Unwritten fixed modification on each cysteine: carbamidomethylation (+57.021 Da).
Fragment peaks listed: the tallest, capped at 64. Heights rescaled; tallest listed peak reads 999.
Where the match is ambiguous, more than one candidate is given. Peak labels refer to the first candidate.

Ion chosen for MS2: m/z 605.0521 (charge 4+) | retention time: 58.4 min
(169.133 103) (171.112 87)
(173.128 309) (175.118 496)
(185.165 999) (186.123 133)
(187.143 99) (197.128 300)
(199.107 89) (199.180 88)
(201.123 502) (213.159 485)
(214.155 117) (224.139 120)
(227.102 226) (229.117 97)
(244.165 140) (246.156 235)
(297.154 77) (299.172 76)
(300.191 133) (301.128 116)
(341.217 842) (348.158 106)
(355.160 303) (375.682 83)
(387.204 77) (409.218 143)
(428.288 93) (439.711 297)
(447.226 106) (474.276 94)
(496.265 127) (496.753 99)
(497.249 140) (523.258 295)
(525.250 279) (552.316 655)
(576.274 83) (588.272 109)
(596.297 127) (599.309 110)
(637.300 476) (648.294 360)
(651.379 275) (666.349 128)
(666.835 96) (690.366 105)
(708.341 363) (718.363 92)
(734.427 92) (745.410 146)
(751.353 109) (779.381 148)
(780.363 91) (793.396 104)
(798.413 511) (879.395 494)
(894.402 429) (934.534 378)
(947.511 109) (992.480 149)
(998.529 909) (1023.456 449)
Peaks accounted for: 175.118 y1, 214.155 a2, 224.139 b2-H2O, 246.156 y2, 355.160 internal-PEQ, 375.682 b6-H2O 2+, 387.204 b3-H2O, 409.218 y3, 439.711 b7-H2O 2+, 496.753 b8-NH3 2+, 523.258 y4, 525.250 b4-NH3, 576.274 y10 2+, 637.300 y5, 648.294 y12 2+, 708.341 y6, 779.381 y7, 879.395 b7-NH3, 894.402 y8, 992.480 b8-NH3, 1023.456 y9
Assignment: QLYHPEQLISGKEDAANNYAR
ID confidence: high, 99%
Modifications: none | Molecular formula: C105H161N31O35 | Cleavages seen: 11 of 20 | Organism: Phaeocystis antarctica | Neutral mass: 2416.179 Da | Order not shown by the fragments: Q1-I9, S10-G11

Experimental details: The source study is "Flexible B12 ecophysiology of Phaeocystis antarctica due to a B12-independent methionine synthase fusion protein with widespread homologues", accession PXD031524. Sample origin: Phaeocystis antarctica. The peptides result from digestion with trypsin. Instrument | Q Exactive.